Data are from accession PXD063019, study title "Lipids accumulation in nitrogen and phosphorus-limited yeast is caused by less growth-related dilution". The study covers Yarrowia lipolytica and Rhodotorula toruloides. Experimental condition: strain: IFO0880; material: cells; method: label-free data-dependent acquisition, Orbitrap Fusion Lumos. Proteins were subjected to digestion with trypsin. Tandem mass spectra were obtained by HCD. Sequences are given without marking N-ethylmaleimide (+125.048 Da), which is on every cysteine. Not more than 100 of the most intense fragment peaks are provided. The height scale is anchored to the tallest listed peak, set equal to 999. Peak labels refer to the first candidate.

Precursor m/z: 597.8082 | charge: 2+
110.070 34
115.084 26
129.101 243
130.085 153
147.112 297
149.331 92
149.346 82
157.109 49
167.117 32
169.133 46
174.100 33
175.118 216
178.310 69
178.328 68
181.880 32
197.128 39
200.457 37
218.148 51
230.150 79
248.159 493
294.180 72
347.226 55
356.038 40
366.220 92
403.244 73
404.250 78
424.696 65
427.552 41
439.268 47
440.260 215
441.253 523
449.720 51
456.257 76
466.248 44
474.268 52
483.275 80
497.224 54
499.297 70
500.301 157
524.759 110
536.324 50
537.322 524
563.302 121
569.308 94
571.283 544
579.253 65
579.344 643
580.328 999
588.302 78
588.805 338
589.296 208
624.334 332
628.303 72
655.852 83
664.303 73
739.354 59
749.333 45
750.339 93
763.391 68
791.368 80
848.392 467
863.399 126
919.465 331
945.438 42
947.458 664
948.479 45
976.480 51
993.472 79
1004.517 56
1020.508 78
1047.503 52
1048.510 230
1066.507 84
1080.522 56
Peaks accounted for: {"y1": 147.112, "y2": 248.159, "y3": 347.226, "y4": 404.250, "y6": 624.334, "y7": 739.354, "b4": 456.257, "b5": 571.283, "b6": 628.303, "b7": 791.368, "b8": 848.392, "b8^2+": 424.696, "b9": 947.458, "b10": 1048.510, "b10^2+": 524.759, "y1-H2O": 129.101, "y1-NH3": 130.085, "y2-H2O": 230.150, "y10-H2O": 1020.508, "a9": 919.465, "prec-H2O^2+": 588.805, "prec-NH3^2+": 589.296}
Top hit: RLGEN(+0.98)GYGVTK, firm
Mods: deamidation on N5
Formula: C51H83N15O18
Calculated mass: 1193.6041 Da
Bond coverage: 7 of 10
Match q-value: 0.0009
Stretches of unproven order: R1-E4